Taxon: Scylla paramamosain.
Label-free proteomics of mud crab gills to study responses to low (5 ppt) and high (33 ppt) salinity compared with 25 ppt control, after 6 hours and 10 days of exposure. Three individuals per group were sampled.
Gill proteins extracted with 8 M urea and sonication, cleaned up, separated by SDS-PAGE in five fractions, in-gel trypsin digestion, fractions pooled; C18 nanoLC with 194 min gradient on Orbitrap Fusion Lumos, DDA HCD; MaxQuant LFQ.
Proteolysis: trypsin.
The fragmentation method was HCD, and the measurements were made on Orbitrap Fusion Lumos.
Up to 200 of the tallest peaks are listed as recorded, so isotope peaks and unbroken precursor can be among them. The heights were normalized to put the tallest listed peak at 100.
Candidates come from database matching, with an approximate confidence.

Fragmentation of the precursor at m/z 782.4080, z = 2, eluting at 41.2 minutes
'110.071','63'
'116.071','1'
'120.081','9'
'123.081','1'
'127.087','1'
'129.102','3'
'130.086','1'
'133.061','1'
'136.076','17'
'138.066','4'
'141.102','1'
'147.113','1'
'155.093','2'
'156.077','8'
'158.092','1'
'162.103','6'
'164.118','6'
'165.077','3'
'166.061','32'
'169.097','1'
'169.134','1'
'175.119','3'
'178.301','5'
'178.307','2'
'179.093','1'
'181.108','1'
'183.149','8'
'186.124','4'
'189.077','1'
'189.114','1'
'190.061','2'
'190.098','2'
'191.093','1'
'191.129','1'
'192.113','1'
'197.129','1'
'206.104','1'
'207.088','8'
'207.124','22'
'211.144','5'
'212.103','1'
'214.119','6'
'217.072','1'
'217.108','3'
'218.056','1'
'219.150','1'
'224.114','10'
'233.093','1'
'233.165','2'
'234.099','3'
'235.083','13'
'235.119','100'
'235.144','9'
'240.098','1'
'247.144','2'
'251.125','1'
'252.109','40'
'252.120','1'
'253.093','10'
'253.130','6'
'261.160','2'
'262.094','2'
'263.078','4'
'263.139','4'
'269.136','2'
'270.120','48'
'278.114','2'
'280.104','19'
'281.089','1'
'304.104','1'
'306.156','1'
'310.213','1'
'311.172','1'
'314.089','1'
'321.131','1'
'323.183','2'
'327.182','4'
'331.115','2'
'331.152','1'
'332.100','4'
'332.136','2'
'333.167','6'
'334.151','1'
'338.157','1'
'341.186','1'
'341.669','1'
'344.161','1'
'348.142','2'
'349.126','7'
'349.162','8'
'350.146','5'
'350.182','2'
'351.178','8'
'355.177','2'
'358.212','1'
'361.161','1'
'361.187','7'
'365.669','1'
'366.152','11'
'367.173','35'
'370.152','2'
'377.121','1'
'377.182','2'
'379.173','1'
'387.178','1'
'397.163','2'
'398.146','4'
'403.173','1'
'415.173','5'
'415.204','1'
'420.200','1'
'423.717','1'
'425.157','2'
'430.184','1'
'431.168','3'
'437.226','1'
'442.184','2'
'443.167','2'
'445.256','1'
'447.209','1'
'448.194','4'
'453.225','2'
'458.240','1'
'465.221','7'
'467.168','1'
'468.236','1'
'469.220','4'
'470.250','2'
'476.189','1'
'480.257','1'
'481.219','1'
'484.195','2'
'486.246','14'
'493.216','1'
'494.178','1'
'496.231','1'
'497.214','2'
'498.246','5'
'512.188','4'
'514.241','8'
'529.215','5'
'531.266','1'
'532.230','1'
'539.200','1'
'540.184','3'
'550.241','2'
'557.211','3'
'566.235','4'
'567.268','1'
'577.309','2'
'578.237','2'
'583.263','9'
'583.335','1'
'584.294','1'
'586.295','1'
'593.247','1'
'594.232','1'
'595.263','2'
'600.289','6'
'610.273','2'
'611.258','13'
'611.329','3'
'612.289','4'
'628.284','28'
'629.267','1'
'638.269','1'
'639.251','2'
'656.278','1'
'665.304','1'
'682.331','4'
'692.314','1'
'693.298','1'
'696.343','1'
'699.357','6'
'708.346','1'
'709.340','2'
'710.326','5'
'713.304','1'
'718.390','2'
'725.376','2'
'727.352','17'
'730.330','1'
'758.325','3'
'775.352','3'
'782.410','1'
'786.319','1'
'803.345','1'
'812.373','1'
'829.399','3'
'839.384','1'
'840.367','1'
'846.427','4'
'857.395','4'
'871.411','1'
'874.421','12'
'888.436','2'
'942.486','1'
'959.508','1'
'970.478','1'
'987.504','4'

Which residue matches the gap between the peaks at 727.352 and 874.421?
Delta = 147.069; match: phenylalanine (F) (residue mass 147.068).

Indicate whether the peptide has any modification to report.
Negative.

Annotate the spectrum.
110.071 = H immonium; 270.120 = y2; 252.109 = y2-H2O; 367.173 = y3; 628.284 = b5; 727.352 = b6; 136.076 = Y immonium; 486.246 = a4; 611.258 = b5-NH3; 874.421 = b7; 366.152 = int. NHN; 253.093 = y2-NH3; 235.144 = a2; 120.081 = F immonium; 349.162 = y3-H2O; 514.241 = b4; 351.178 = int. HNV; 465.221 = int. NHNV; 361.187 = int. NVF; 600.289 = a5; 699.357 = a6; 710.326 = b6-NH3; 498.246 = int. HNVF; 350.146 = y3-NH3; 529.215 = int. YNHN; 415.173 = int. YNH; 263.139 = b2; 846.427 = a7; 987.504 = b8; 857.395 = b7-NH3; 377.182 = b3; 497.214 = b4-NH3; 610.273 = b5-H2O; 577.309 = y5; 355.177 = b6-H2O^2; 709.340 = b6-H2O; 959.508 = a8; 970.478 = b8-NH3; 496.231 = b4-H2O; 133.061 = y1; 445.256 = int. PIPH; 480.257 = y4; 782.410 = p^2; 358.212 = int. FIP

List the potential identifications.
VYNHNVFIPIPHN (99%)